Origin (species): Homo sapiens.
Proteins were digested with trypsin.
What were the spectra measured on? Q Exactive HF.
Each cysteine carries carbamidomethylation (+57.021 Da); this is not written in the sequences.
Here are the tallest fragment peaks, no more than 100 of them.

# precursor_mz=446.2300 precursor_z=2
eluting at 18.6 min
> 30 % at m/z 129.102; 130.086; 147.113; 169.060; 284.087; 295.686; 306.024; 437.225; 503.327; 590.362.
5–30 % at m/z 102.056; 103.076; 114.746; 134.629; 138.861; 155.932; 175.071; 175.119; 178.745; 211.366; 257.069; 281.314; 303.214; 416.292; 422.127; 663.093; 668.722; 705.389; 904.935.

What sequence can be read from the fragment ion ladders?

At charge 2+, a precursor m/z of 446.2300 gives a neutral mass of 890.445 Da.

With water plus a proton (19.018) as the starting point, the y ladder from the C-terminus reads:
y1 147.113: +128.095 = K
y2 303.214: +156.101 = R
y3 416.292: +113.078 = L/I
y4 503.327: +87.035 = S
y5 590.362: +87.035 = S
y6 705.389: +115.027 = D
Between the last y ion and the whole peptide (MH+): 186.06 = a gap that may be W, or A + D, or E + G (this step gives no order)

That gives {186.06}DSSLRK; these steps do not settle the rest. Each L may be isoleucine.

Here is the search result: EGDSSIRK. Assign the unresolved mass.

EG weighs 186.064, for the gap of 186.06.
The whole peptide comes to 890.446 Da, against 890.445 measured.

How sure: very high
Peak annotations:
| m/z | ion |
|---|---|
| 437.225 | parent-H2O^2 |
| 590.362 | y5 |
| 503.327 | y4 |
| 295.686 | y5^2 |
| 129.102 | y1-H2O |
| 284.087 | b3-H2O |
| 130.086 | y1-NH3 |
| 169.060 | b2-H2O |
| 147.113 | y1 |
| 303.214 | y2 |
| 416.292 | y3 |
| 175.071 | int(SS) |
| 705.389 | y6 |
| 102.056 | a1 |